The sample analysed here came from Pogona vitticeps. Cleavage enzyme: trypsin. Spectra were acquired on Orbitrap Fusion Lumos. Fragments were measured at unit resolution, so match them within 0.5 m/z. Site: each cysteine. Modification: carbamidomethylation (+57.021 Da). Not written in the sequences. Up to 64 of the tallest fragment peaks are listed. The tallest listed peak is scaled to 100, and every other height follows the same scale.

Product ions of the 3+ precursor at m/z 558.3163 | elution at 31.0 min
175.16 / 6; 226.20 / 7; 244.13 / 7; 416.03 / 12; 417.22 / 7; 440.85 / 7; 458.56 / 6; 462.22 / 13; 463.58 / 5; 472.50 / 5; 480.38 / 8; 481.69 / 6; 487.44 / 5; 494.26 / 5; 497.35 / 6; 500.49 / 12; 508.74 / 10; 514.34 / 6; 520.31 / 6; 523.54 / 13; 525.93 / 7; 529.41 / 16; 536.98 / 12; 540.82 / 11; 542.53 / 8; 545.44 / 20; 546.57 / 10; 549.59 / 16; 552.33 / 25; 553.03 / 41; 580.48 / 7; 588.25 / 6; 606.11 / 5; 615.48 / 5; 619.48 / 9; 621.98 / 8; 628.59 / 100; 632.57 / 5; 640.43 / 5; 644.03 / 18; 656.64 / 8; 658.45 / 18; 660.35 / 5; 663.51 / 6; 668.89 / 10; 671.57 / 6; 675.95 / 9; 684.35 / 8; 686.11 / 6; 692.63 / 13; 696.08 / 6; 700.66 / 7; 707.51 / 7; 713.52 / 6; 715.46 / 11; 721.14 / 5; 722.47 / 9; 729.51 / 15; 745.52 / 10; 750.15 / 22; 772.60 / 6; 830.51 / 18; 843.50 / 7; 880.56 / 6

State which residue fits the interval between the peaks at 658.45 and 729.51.
Gap: 71.06 | Match: alanine (A) | Residue mass: 71.04

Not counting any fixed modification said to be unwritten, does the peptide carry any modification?
No, none.

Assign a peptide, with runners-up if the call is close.
SSDKPLSKTALKNQR
How sure: 99%

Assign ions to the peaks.
416.03: y7^2
462.22: y12^3
497.35: b5-H2O
500.49: y13^3 or b14^3
508.74: b10^2
523.54: y9^2
529.41: y14^3
545.44: y4
546.57: y4 isotope
619.48: y11-H2O^2
628.59: y11^2
640.43: y5-H2O
658.45: y5
686.11: b13^2
692.63: y12^2
715.46: b7
729.51: y6
750.15: y13^2 or b14^2
830.51: y7
843.50: b8

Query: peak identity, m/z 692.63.
Peak m/z 692.63 -> y12^2: the last 12 residues (KPLSKTALKNQR), charge 2+.